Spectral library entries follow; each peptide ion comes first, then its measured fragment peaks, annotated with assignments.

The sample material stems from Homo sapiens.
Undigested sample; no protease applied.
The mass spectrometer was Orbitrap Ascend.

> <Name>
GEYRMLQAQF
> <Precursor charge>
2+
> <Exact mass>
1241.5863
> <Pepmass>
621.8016
110.0714 [8]
120.0808 [49] "Imm-F"
129.1024 [7]
130.0653 [6]
130.8383 [4]
132.1024 [11]
136.0757 [52] "Imm-Y"
141.0660 [6]
142.9637 [4]
153.0186 [5]
166.0865 [30] "y1"
171.0771 [6]
172.1084 [4] "int. QA-28"
183.0766 [7]
188.0708 [6]
200.1035 [12] "int. QA"
201.1243 [5]
203.0687 [4]
216.0976 [5]
217.1372 [4]
231.1134 [13]
242.1499 [8] "int. LQ"
249.1227 [6]
249.1601 [10]
269.1082 [5]
276.1350 [19] "y2-18"
277.1189 [24] "y2-17"
294.1449 [11] "y2"
304.1315 [5]
318.1425 [5]
342.6764 [4]
348.1555 [5] "y3-17"
349.1176 [7]
366.1444 [5]
367.1396 [11]
433.1364 [6]
439.7124 [8] "b7(2+)"
452.7221 [6]
466.7195 [9] "b8-17(2+)"
475.2324 [15] "b8(2+)"
481.2453 [8]
501.3072 [5]
506.2360 [11] "b4"
516.2269 [7]
542.2786 [5]
561.8016 [5]
578.0502 [6]
578.3325 [11]
609.2770 [7]
692.3557 [9]
722.3655 [14] "a6"
733.3231 [6]
744.3938 [8]
750.3614 [41] "b6"
763.3905 [10]
818.4150 [8]
850.4250 [11] "a7"
878.4195 [100] "b7"
921.4597 [27] "a8"
949.4578 [71] "b8"
953.4815 [12]
981.4813 [28]
1077.5118 [35] "b9"
1143.5719 [45]
//
Reliability: very strong, 98%

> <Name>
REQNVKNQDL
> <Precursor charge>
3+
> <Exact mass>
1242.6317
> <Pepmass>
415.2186
129.1022 [3]
132.1020 [4] "y1"
139.0728 [2]
226.0822 [1]
274.1351 [1]
277.1382 [1]
286.1508 [2] "b2"
289.1382 [2]
323.0990 [1]
326.9651 [3]
328.8523 [2]
341.1097 [1]
344.9767 [6]
362.2097 [1]
371.2085 [2]
391.5620 [1]
408.9026 [1]
409.2312 [2]
426.2284 [2] "b7-18(2+)"
469.2050 [1]
486.2289 [2]
500.2589 [2] "a4"
512.2686 [1]
521.2877 [2]
528.2532 [10] "b4"
539.7532 [1]
556.7778 [2] "b9(2+)"
599.3250 [4] "a5"
610.2954 [2] "b5-17"
613.3416 [1]
617.3270 [2] "y5"
627.3212 [10] "b5"
644.3483 [4]
755.4157 [6] "b6"
834.4274 [2]
852.4329 [4] "b7-17"
869.4559 [6] "b7"
886.4860 [4]
896.5077 [1]
962.4785 [2]
967.5186 [4]
980.4907 [2] "b8-17"
995.5140 [8]
1012.5398 [4]
1030.5488 [12]
1057.5878 [3]
1066.5870 [9]
1094.5844 [4]
1095.5176 [4] "b9-17"
1129.6364 [38]
1154.6383 [11]
1212.6954 [2]
1242.7026 [100]
//
Reliability: very strong, 99%